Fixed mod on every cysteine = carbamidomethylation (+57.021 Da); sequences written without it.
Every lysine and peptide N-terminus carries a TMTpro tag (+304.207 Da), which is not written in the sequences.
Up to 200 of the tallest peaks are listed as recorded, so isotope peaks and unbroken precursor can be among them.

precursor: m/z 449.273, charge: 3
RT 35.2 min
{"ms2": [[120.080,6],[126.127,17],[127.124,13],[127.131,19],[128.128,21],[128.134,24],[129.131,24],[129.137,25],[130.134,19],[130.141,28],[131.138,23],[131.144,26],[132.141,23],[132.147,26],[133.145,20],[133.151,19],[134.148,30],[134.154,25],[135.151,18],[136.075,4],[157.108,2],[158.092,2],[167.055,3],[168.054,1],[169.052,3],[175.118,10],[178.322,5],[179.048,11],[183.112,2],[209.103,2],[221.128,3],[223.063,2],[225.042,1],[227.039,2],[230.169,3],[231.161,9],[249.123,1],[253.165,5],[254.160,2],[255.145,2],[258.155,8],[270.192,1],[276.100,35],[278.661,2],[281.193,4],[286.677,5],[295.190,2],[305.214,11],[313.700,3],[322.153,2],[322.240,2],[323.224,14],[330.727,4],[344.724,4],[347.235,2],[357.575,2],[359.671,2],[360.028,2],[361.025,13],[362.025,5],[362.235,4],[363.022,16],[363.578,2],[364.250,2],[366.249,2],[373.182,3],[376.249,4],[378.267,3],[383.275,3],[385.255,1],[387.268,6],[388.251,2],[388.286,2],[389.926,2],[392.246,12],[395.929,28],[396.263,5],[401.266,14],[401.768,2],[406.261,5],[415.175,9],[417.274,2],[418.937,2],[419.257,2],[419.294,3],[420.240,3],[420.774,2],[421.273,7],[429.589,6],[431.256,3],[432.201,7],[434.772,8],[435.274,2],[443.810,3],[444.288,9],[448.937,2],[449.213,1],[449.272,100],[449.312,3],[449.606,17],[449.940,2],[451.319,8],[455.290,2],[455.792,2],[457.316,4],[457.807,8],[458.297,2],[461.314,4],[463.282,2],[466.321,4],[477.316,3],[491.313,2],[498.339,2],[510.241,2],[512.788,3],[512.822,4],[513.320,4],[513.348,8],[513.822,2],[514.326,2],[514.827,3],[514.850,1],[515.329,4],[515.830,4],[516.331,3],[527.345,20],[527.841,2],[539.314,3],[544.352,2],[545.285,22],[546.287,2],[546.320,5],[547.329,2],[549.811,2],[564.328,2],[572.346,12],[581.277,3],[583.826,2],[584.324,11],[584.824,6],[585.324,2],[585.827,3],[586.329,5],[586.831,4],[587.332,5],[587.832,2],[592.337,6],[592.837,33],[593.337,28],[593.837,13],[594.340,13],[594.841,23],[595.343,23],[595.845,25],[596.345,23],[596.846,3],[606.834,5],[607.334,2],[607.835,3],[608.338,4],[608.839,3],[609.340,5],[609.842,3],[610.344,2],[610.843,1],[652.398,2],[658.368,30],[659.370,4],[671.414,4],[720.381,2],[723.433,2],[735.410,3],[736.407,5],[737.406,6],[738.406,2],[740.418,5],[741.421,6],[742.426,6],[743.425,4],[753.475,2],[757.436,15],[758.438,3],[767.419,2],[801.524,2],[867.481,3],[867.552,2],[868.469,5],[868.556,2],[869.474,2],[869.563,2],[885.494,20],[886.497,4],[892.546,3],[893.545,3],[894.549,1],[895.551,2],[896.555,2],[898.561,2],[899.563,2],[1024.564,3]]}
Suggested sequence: RQVLIRPC
Assignment confidence: almost certain
Runners-up: none found
Molecular formula: C52[13C]7H105N17[15N]2O14S; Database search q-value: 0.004; Source protein: Small ribosomal subunit protein uS8 (RPS15A, P62244); Location: 23-30; Species: Homo sapiens; Specificity: one end was not made by the enzyme
Fragment assignments: reporter (126.13) | reporter (127.12) | reporter (127.13) | reporter (128.13) | reporter (128.13) | reporter (129.13) | reporter (129.14) | reporter (130.13) | reporter (130.14) | reporter (131.14) | reporter (131.14) | reporter (132.14) | reporter (132.15) | reporter (133.15) | reporter (133.15) | reporter (134.15) | reporter (134.15) | reporter (135.15) | y1+ (179.05) | b1++ (231.16) | y2+ (276.10) | b2-NH3++ (286.68) | b2++ (295.19) | tag ion (305.21) | b3++ (344.72) | internal LIR (383.28) | b4++ (401.27) | b4++ isotope (401.77) | y3-NH3+ (415.18) | y3+ (432.20) | precursor+++ (449.27) | precursor+++ isotope (449.61) | precursor+++ 2nd isotope (449.94) | b5++ (457.81) | b1+ (461.31) | b6-NH3++ (527.35) | y4+ (545.29) | y4+ isotope (546.29) | b2-NH3+ (572.35) | y5+ (658.37) | y5+ isotope (659.37) | b3-NH3+ (671.41) | y6+ (757.44) | y6+ isotope (758.44) | b4+ (801.52) | y7-NH3+ (868.47) | y7-NH3+ isotope (869.47) | y7+ (885.49) | y7+ isotope (886.50)

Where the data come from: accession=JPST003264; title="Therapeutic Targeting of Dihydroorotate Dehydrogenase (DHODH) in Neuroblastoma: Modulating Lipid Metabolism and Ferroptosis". The sample was taken from Homo sapiens. Digestion enzyme: trypsin. The instrument was Orbitrap Fusion Lumos, and the fragmentation method was HCD.